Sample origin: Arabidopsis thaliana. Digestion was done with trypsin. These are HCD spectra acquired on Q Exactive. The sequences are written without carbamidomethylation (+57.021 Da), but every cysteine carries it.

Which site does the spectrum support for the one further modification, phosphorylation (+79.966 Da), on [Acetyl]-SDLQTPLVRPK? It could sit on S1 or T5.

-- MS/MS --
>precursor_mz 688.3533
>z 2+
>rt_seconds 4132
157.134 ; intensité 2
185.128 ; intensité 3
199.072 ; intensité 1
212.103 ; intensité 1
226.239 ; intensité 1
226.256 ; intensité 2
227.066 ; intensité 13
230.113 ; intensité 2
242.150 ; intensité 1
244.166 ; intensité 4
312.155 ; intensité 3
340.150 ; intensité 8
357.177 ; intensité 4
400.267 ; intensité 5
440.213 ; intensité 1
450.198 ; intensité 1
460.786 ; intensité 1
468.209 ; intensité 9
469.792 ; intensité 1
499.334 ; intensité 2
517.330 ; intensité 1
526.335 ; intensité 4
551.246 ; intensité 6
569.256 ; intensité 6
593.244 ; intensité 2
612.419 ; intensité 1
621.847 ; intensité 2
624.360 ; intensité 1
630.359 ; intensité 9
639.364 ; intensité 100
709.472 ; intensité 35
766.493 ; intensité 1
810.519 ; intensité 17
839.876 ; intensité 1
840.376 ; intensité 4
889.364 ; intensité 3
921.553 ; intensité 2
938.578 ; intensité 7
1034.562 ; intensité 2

Judged by y9++ at 526.335, y7 at 810.519 and y8 at 938.578, the fit is to S1 and not to T5. The modification is assigned to S1: [Acetyl]-S[Phospho]DLQTPLVRPK.

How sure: secure, 99%
Marked peaks: internal QT-H2O (212.103) | b2-H3PO4 (227.066) | internal QT (230.113) | internal LQ (242.150) | y2 (244.166) | b3-H3PO4 (340.150) | internal DLQ (357.177) | y3 (400.267) | y8-H2O++ (460.786) | b4-H3PO4 (468.209) | y8++ (469.792) | y4 (499.334) | y9-H2O++ (517.330) | y9++ (526.335) | b5-H3PO4 (569.256) | y5 (612.419) | prec-H3PO4++ (639.364) | y6 (709.472) | y7 (810.519) | y8-NH3 (921.553) | y8 (938.578) | b9-H3PO4 (1034.562)